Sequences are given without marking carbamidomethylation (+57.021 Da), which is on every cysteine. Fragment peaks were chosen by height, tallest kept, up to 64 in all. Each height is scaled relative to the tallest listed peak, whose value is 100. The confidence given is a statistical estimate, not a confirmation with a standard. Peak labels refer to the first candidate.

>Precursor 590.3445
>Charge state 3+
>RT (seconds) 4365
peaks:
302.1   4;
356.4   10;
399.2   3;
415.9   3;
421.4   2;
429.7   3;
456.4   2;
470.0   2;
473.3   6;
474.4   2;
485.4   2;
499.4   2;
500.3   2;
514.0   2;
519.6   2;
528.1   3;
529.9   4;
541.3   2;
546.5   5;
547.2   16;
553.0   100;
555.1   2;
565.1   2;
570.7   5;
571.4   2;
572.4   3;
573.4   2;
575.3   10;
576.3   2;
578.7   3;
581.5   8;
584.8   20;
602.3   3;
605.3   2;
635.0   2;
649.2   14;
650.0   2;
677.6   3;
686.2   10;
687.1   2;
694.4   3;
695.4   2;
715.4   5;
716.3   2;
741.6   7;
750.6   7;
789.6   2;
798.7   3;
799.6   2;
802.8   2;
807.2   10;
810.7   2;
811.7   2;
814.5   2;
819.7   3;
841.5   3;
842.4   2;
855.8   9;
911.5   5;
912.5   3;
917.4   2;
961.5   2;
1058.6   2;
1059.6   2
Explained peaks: 473.3 [y4]; 602.3 [y5]; 715.4 [y6]; 911.5 [y8]; 529.9 [y9^2+]; 686.2 [y12^2+]; 750.6 [y13^2+]; 807.2 [y14^2+]; 356.4 [b6^2+]; 528.1 [b9^2+]; 649.2 [b11^2+]; 819.7 [b14^2+]; 694.4 [b6-17]; 575.3 [b10-18^2+]; 474.4 [y4 isotope]; 695.4 [b6-17 isotope]; 716.3 [y6 isotope]; 912.5 [y8 isotope]
Suggested sequence: RIEVGRFPVLEGQRL
Chance of being right: 0.99
Mods: none; Matched intensity: 29%; Cleavages seen: 9 of 14; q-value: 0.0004; Protein match: Sulfhydryl oxidase 1 (QSOX1, O00391); Observed mass: 1768.012 Da

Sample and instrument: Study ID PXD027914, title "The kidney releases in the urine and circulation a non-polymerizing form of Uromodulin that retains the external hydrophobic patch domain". Sampled organism(s): Homo sapiens. Recorded for this sample: method: Orbitrap Fusion Lumos, chymotrypsin digest, CID. The protease here was chymotrypsin. The data were collected using CID fragmentation. Fragment masses are of low resolution, good to about 0.5 m/z.